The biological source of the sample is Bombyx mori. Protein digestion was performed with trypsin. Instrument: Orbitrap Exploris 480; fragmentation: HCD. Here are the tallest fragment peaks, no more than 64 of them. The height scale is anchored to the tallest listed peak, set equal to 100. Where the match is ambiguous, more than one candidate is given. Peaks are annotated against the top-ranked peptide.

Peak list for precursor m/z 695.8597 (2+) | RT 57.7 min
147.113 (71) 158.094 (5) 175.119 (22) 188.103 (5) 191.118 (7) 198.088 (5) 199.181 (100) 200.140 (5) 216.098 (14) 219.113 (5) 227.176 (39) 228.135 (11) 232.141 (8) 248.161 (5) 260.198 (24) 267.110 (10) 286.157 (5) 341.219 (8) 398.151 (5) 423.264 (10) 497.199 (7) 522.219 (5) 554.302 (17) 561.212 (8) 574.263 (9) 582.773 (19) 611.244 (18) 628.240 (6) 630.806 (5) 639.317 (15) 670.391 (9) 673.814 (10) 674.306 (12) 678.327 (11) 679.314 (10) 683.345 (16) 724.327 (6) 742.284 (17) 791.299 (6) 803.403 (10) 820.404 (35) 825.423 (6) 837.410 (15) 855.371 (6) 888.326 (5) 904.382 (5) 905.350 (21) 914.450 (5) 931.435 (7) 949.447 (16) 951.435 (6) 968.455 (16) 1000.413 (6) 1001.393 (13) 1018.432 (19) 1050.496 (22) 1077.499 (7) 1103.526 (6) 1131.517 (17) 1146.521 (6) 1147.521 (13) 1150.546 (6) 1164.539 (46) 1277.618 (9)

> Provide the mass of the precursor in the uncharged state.
1389.705 Da, the result of (m/z minus 1.00728) times 2.

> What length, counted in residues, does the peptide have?
It has 11 residues.

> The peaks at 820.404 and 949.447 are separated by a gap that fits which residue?
Between the peaks lies a gap of 129.043, matching glutamate (E), for which the residue mass is 129.043.

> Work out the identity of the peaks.
147.11 y1 +K, 260.20 y2 +L, 423.26 y3 +Y, 554.30 y4 +M, 683.35 y5 +E, 820.40 y6 +H, 949.45 y7 +E, 1050.50 y8 +T, 1164.54 y9 +N, 582.77 y9²⁺, 1277.62 y10 +L, 639.32 y10²⁺, 227.18 b2 +IL, 341.22 b3 +N, 837.41 b7, 968.46 b8 +M, 1131.52 b9 +Y, 931.44 y7-H2O, 1146.52 y9-H2O, 1147.52 y9-NH3, 574.26 y9-NH3²⁺, 630.81 y10-NH3²⁺, 951.44 b8-NH3, 199.18 a2, 1103.53 a9, 188.10 internal-NT-CO, 198.09 internal-NT-H2O, 200.14 internal-LN-CO, 216.10 internal-NT, 228.14 internal-LN, 267.11 internal-EH, 398.15 internal-HEM, 497.20 internal-TEHE, 561.21 internal-HEMY

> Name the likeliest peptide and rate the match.
ILNTEHEMYLK
Match probability: 90%